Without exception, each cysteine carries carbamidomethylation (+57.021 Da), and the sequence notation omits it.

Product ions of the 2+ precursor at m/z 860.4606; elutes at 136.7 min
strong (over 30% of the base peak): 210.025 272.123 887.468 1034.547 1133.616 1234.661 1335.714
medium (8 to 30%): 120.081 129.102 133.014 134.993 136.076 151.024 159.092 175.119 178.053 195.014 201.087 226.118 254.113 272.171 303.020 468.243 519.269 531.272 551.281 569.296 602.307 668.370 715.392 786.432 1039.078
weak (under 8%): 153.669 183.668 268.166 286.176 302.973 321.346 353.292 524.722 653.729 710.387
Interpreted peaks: [(1034.547, "y9"), (1234.661, "y11"), (1335.714, "y12"), (272.123, "b3"), (887.468, "y8"), (1133.616, "y10"), (602.307, "y5"), (272.171, "y2"), (201.087, "b2"), (715.392, "y6"), (786.432, "y7"), (254.113, "b3-18"), (569.296, "b6-18"), (531.272, "y4"), (175.119, "y1"), (120.081, "Imm-F"), (468.243, "b5-18"), (226.118, "internal QP"), (268.166, "internal ALT-18"), (286.176, "internal ALT")]
Candidate: EAALTTVFTALAMQPR (99%)
Calculated mass: 1718.9025 Da | Protein match: SET domain-containing protein (LtaPh_2200400, A0A640KHD7) | Observed mass: 1718.907 Da

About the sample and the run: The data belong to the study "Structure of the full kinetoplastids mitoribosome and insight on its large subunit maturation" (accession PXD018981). Organisms in this study: Leishmania tarentolae and Trypanosoma cruzi cruzi. The digest was prepared with trypsin. The fragmentation method was HCD, and the measurements were made on Q Exactive.